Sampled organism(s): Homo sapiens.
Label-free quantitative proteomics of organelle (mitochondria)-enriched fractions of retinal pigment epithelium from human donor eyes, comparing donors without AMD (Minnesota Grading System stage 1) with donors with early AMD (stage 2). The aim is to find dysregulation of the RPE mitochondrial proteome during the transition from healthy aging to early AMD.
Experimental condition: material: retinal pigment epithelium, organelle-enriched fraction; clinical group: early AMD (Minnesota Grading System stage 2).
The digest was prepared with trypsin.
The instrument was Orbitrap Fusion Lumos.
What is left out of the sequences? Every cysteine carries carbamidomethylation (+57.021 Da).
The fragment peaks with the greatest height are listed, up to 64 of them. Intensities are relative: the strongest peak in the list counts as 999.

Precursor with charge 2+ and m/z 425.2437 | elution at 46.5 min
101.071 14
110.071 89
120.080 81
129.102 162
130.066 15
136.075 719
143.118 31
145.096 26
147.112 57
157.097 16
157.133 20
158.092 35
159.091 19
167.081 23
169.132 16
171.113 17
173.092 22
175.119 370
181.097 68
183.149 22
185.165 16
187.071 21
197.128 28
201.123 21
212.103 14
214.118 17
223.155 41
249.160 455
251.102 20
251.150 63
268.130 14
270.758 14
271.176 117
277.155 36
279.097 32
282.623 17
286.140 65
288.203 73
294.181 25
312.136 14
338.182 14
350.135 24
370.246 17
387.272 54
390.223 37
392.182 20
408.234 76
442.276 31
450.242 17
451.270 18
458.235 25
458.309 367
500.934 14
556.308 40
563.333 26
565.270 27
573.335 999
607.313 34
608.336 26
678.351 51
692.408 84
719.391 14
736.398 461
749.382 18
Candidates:
- LYDAVLR | confident
Molecular formula: C39H64N10O11
Monoisotopic mass: 848.4756 Da
Precursor mass error: -3.2 ppm
Cleavages seen: 6 of 6
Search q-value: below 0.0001
Organism: Homo sapiens
Precursor neutral mass: 848.473 Da
Order not fixed by the main ion series: none
Fragment assignments:
- 573.335: y(5)
- 136.075: imm Y
- 736.398: y(6)
- 249.160: a(2)
- 175.119: y(1)
- 458.309: y(4)
- 271.176: y(2)-NH3
- 288.203: y(2)
- 286.140: internal DAV
- 387.272: y(3)
- 556.308: y(5)-NH3
- 277.155: b(2)
- 158.092: y(1)-NH3
- 279.097: internal YD
- 143.118: internal AV-CO
- 350.135: internal YDA
- 187.071: internal DA
- 251.102: internal YD-CO
- 392.182: b(3)
- 171.113: internal AV
- 370.246: y(3)-NH3